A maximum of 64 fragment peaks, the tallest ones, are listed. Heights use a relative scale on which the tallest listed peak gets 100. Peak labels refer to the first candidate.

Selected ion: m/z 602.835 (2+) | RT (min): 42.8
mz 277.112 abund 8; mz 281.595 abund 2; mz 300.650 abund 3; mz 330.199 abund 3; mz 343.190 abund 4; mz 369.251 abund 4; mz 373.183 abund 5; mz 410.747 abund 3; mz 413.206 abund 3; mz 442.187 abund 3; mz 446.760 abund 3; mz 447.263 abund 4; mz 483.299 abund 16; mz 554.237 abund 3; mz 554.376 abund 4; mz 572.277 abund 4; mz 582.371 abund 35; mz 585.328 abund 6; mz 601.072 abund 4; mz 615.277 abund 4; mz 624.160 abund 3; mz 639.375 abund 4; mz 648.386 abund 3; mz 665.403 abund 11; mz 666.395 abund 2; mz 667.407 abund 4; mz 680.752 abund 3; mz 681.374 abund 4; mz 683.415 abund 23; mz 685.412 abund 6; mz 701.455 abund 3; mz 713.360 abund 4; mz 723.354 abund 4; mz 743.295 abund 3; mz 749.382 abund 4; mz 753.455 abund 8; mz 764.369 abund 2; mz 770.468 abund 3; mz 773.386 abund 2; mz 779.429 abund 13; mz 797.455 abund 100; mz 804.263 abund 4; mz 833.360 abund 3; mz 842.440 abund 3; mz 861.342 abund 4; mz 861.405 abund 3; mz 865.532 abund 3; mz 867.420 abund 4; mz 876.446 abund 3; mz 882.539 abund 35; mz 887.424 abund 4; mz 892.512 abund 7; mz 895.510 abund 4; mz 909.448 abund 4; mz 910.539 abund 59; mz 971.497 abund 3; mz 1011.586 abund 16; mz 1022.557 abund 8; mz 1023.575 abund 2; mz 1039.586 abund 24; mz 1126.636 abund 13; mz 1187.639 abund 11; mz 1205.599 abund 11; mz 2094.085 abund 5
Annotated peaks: y2-H2O = 277.11, b8-NH3++ = 447.26, b4 = 483.30, a5 = 554.38, b5 = 582.37, b6-H2O = 665.40, b6-H2O isotope = 666.40, b6 = 683.42, b7 = 797.46, a8 = 882.54, b8 = 910.54, a9 = 1011.59, b9-NH3 = 1022.56, b9-NH3 isotope = 1023.58, b9 = 1039.59
Candidate peptides: {"RVLNVTNLEF": "secure"}
Calculated mass: 1203.6612 Da
Share of listed intensity explained: 62%
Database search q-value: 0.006
Neutral mass: 1203.655 Da
Stretches of unproven order: R1-N4

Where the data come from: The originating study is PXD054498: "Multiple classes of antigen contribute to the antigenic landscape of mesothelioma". Species of origin: Homo sapiens. Recorded for this sample: material: pleural effusion cells; clinical group: epithelioid malignant pleural mesothelioma; extract: HLA class I peptides (W6/32 immunoprecipitation). Measurement was carried out with no protease digestion. Run on Bruker Daltonics timsTOF series.